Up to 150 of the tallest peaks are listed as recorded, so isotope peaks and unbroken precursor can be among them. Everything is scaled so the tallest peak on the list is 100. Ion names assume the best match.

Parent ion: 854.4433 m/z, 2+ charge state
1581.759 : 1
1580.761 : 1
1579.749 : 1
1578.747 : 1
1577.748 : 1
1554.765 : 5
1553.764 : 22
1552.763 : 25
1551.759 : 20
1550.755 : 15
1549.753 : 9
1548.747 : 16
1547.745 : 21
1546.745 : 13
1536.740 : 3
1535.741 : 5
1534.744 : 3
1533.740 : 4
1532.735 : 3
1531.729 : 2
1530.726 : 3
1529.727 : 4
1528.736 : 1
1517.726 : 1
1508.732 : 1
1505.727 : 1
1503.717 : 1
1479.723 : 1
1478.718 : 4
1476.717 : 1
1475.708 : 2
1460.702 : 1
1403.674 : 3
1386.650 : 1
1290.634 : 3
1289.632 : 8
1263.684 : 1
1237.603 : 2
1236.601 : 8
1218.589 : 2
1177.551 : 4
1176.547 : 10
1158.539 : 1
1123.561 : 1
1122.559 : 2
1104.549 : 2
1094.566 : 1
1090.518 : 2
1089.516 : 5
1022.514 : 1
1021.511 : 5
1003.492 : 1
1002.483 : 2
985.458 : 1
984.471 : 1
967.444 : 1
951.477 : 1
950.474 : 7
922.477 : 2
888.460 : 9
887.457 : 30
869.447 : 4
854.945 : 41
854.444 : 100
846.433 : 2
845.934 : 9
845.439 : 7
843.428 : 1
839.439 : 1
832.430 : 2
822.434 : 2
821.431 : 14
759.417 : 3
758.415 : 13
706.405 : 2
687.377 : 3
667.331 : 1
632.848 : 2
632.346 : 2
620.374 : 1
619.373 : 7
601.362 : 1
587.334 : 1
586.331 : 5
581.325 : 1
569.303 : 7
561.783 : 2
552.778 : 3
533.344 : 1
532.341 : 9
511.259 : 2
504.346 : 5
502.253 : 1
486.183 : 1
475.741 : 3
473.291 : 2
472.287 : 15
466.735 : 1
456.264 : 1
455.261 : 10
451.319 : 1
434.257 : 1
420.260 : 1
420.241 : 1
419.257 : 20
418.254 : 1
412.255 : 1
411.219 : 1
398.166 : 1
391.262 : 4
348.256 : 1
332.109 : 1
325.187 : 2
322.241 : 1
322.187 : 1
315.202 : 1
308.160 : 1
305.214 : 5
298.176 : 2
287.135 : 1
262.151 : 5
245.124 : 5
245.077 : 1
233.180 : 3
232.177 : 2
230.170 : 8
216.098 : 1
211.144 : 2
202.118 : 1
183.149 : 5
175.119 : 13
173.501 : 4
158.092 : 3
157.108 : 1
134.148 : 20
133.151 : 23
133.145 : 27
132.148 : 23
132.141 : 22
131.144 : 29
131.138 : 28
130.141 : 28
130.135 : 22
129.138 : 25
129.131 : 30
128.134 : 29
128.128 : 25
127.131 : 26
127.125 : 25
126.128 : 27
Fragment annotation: y1 175.119, y2 262.151, y4 472.287, y5 586.331, y6 687.377, y7 758.415, y8 887.457, y9 1002.483, y10 1089.516, y11 1176.547, y12 1289.632, b1 419.257, b2 532.341, b3 619.373, b4 706.405, b5 821.431, b6 950.474, b7 1021.511, b8 1122.559, b9 1236.601, y1-H2O 157.108, y1-NH3 158.092, y2-NH3 245.124, y4-NH3 455.261, y5-NH3 569.303, y8-H2O 869.447, y9-H2O 984.471, y9-NH3 985.458, y11-H2O 1158.539, b3-H2O 601.362, b8-H2O 1104.549, b9-H2O 1218.589, a1 391.262, a2 504.346, a6 922.477, a8 1094.566, parent-H2O^2+ 845.439, parent-NH3^2+ 845.934, parent^2+ 854.444, internal PI-CO 183.149, internal PI 211.144, internal TN 216.098, internal DE 245.077, internal ATN 287.135, internal PIS 298.176, internal NPI 325.187, internal SDE 332.109, tag ion 305.214, reporter ion 126.128, reporter ion 127.125, reporter ion 127.131, reporter ion 128.128, reporter ion 128.134, reporter ion 129.131, reporter ion 129.138, reporter ion 130.135, reporter ion 130.141, reporter ion 131.138, reporter ion 131.144, reporter ion 132.141, reporter ion 132.148, reporter ion 133.145, reporter ion 133.151, reporter ion 134.148, b1 13C 420.260, y4-NH3 13C 456.264, y4 13C 473.291, b2 13C 533.344, y5 13C 587.334, b3 13C 620.374, y7 13C 759.417, b5 13C 822.434, parent-NH3^2+ 13C 846.433, parent^2+ 13C 854.945, y8 13C 888.460, b6 13C 951.477, y9 13C 1003.492, b7 13C 1022.514, y10 13C 1090.518, b8 13C 1123.561, y11 13C 1177.551, b9 13C 1237.603, y12 13C 1290.634
Candidate sequences: {"[TMTpro]-NLSSDEATNPISR": 0.99}
Formula: C64[13C]7H119N19[15N]2O27; Bond coverage: 11 of 12; Measured neutral mass: 1706.872 Da; Residues the ladder does not order: P10-I11

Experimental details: Organism of origin: Rattus norvegicus. Recorded for this sample: material: whole brain. The sample was digested using trypsin. MS instrument: Orbitrap Fusion | fragmentation: HCD.